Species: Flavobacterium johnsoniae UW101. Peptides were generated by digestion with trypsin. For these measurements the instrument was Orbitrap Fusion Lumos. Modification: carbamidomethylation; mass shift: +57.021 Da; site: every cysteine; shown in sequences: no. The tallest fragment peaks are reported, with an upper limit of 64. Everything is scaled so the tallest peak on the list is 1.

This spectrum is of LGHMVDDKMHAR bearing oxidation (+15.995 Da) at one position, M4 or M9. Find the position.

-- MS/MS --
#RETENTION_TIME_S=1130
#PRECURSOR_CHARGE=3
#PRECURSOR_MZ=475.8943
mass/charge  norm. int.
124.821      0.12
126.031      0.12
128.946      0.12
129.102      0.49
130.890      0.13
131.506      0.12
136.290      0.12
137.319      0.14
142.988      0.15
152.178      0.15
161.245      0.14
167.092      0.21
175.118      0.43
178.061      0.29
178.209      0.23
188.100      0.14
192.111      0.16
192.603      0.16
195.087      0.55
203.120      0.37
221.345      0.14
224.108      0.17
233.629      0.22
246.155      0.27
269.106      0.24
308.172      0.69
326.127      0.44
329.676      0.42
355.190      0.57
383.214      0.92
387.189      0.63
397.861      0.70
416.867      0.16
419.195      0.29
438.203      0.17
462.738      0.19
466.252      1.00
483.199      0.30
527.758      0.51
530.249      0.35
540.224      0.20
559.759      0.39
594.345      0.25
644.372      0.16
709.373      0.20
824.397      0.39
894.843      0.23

ion(s): y5^2+ at 329.676, y6^2+ at 387.189 and y4 at 530.249 | fits: M9 | does not fit: M4. The location is M9: LGHMVDDKM[Oxidation]HAR.

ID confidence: confident
Fragment matches: 175.12: y1; 192.11: y3^2+; 246.16: y2; 308.17: b3; 326.13: int GHM; 329.68: y5^2+; 355.19: y6-CH4SO^2+; 383.21: y3; 387.19: y6^2+; 419.20: y10^3+; 438.20: y11^3+; 466.25: y4-CH4SO; 483.20: int HMVD; 527.76: y9-CH4SO^2+; 530.25: y4; 559.76: y9^2+; 594.35: y5-CH4SO; 709.37: y6-CH4SO; 824.40: y7-CH4SO